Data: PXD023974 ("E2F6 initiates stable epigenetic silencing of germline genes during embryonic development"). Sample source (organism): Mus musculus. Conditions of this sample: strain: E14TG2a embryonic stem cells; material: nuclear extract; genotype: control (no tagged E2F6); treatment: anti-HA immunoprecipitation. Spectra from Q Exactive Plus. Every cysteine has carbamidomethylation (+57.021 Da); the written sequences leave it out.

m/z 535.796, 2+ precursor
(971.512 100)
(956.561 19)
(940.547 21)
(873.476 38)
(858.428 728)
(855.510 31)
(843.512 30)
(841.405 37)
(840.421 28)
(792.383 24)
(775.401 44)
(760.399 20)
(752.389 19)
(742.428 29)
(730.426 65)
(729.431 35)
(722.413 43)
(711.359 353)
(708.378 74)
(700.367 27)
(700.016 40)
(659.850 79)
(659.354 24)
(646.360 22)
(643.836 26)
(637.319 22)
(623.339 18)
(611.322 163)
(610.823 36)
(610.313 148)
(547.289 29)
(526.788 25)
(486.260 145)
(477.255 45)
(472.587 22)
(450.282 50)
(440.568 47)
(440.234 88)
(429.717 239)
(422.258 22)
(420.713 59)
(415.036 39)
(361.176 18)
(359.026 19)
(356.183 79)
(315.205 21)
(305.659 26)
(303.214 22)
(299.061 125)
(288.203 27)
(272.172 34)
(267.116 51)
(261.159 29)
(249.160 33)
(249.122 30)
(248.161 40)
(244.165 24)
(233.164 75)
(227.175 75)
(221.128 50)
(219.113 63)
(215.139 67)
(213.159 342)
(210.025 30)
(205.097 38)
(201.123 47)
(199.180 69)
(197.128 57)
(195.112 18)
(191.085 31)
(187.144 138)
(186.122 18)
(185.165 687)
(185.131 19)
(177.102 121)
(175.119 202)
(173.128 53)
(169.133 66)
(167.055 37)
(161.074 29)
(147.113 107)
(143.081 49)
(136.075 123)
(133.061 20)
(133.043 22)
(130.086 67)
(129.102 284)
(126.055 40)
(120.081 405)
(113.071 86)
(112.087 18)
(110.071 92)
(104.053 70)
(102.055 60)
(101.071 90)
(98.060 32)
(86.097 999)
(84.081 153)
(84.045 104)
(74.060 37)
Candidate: VLFTCFKR
Estimated confidence: 99%
Chemical formula: C50H79N13O11S; Bonds covered: 7 of 7; Measured neutral mass: 1069.577 Da
Ion assignments: 74.06 -> immonium T; 84.08 -> immonium K-NH3; 86.10 -> immonium L/I; 112.09 -> immonium R-NH3; 120.08 -> immonium F; 133.04 -> immonium C(cam); 175.12 -> y1; 185.17 -> a2; 213.16 -> b2; 221.13 -> int(FT-CO); 233.16 -> int(LF-CO); 249.12 -> int(FT); 261.16 -> int(LF); 303.21 -> y2; 305.66 -> y4 2+; 356.18 -> y5 2+; 420.71 -> y6-H2O 2+; 429.72 -> y6 2+; 450.28 -> y3; 477.26 -> y7-H2O 2+; 486.26 -> y7 2+; 526.79 -> precursor-H2O 2+; 610.31 -> y4; 711.36 -> y5; 840.42 -> y6-H2O; 841.41 -> y6-NH3; 858.43 -> y6; 971.51 -> y7